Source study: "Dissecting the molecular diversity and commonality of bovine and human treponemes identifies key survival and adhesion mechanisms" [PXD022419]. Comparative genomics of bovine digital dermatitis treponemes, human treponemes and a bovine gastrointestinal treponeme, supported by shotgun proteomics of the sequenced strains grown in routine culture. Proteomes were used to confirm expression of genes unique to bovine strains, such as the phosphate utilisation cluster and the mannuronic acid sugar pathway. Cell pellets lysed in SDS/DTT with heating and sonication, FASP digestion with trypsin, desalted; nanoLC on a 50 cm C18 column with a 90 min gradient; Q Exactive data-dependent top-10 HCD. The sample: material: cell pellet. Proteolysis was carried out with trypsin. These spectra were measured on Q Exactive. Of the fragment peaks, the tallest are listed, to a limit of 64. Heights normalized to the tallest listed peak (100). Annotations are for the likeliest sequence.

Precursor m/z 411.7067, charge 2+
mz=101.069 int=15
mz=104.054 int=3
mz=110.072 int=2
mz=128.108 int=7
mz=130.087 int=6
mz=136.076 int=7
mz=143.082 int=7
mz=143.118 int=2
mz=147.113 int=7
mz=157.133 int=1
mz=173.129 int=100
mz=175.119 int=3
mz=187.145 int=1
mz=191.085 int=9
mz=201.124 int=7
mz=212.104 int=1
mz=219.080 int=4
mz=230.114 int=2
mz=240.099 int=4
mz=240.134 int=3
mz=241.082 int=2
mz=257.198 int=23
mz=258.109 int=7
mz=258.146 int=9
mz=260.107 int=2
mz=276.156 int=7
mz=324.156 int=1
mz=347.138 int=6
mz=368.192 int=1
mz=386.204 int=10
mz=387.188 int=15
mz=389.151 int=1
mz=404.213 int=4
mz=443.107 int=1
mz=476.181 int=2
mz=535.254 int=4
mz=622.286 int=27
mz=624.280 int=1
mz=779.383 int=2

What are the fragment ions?
y1 147.113
y2 276.156
y3 404.213
y4 535.254
y5 622.286
y6²⁺ 368.192
b2 201.124
y1-NH3 130.087
y2-H2O 258.146
y3-H2O 386.204
y3-NH3 387.188
a2 173.129
int(SM-CO) 191.085
int(SM) 219.080
int(QE-CO) 230.114
int(QE-H2O) 240.099
int(QE) 258.109
int(MQ) 260.107
int(SMQ) 347.138
int(MQE) 389.151
int(SMQE) 476.181
imm. M 104.054

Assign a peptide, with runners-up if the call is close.
SLSMQEK
Confidence: 0.99
Not ruled out: -